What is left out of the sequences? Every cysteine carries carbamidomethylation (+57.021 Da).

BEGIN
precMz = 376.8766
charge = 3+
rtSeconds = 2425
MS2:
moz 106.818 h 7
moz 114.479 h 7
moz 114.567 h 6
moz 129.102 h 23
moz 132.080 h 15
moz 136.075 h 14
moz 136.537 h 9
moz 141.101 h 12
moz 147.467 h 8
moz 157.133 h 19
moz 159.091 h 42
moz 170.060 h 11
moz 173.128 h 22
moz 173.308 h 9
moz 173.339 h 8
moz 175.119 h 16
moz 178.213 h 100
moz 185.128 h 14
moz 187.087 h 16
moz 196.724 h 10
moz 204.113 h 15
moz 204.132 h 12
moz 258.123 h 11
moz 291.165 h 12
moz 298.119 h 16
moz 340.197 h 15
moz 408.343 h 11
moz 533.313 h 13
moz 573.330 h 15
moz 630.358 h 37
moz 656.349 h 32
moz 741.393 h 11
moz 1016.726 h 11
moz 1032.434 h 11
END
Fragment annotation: y1-H2O at 129.102 | a2 at 157.133 | W immonium at 159.091 | b2 at 185.128 | y2 at 204.132 | y3 at 291.165 | y4 at 533.313 | y5 at 630.358 | y6-NH3 at 741.393
Peptide call: LAWQPK(+114.04)SGK
Match confidence: 99%
Modified residues: a diglycine remnant of ubiquitin on K6; Chemical formula: C51H81N15O14; Calculated monoisotopic mass: 1127.6087 Da; Precursor mass error: -0.7 ppm; Share of listed intensity explained: 31%; Backbone bonds with an ion: 5 of 8; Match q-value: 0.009; From protein: WD repeat and HMG-box DNA-binding protein 1 (WDHD1, O75717); Precursor neutral mass: 1127.608 Da; Stretches of unproven order: L1-A2, W3-Q4, G8-K9

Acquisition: Sample origin: Homo sapiens. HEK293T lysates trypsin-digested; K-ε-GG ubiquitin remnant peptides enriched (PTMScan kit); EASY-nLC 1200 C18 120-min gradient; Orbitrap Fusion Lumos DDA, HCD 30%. Experimental condition: strain: HEK293T; material: cells; genotype: mysterin RING finger and RZ finger mutant (H4014N/H4509A) overexpression; extract: K-ε-GG ubiquitin remnant peptide enrichment. Digestion enzyme: trypsin. MS2 spectra: HCD, acquired on Orbitrap Fusion Lumos.